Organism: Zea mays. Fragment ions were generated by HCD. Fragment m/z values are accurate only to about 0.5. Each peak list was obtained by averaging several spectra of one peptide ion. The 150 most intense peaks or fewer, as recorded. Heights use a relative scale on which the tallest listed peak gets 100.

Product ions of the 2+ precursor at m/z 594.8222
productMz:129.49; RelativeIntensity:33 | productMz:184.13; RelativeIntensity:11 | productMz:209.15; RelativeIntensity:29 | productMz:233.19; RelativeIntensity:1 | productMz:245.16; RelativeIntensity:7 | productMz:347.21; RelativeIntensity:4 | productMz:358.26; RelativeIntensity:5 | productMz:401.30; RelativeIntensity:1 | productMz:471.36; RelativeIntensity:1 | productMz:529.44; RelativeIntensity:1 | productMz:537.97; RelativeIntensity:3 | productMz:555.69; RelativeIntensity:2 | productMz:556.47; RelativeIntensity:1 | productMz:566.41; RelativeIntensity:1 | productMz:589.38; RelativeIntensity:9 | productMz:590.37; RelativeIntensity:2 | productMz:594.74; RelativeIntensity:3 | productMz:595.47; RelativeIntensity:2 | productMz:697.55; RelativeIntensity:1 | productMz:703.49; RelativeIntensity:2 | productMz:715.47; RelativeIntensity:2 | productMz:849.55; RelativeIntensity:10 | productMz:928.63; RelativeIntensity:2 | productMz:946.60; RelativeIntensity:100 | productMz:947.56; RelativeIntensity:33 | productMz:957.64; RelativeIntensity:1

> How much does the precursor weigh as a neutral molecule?
Subtract 1.00728 from the m/z and multiply the result by 2: 1187.630 Da.

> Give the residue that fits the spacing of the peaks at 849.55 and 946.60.
The difference is 97.05, which corresponds to proline (P), residue mass 97.05.

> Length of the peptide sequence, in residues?
The peptide is 10 residues long.

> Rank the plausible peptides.
NKPFLLEDGR
Assignment confidence: 0.99
Close rivals: none close

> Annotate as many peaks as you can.
347.21 = y3 | 589.38 = y5 | 849.55 = y7 | 946.60 = y8 | 537.97 = y9^2 | 957.64 = b8 | 590.37 = y5 isotope | 947.56 = y8 isotope

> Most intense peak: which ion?
Identity of m/z 946.60: y8 - the last 8 residues (PFLLEDGR), charge 1+.